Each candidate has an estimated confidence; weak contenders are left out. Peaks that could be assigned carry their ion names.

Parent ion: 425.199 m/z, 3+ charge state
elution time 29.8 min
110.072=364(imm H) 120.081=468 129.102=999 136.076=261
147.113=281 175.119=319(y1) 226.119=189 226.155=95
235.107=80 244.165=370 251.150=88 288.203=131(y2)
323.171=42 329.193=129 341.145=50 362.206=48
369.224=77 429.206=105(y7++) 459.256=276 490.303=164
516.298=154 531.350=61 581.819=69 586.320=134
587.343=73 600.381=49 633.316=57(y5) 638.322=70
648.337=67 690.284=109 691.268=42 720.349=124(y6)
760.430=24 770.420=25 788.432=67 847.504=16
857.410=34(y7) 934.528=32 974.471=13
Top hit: MDGLHSSEELR
Match probability: 99%
Modifications: none
Elemental formula: C51H84N16O20S
Calculated monoisotopic mass: 1272.5769 Da
Bond coverage: 5 of 10
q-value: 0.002
Protein match: Histone-lysine N-methyltransferase SETD2 (Setd2, E9Q5F9)
Location: 1219-1229
Measured neutral mass: 1272.575 Da
Order not fixed by the main ion series: M1-L4, S7-E9

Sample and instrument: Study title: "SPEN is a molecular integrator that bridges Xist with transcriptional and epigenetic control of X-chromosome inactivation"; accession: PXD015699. The sample comes from Mus musculus. Sample details: material: nuclear extract; extract: GFP-trap immunoprecipitate. The protease used was trypsin. Run on Q Exactive HF-X, fragmented with HCD.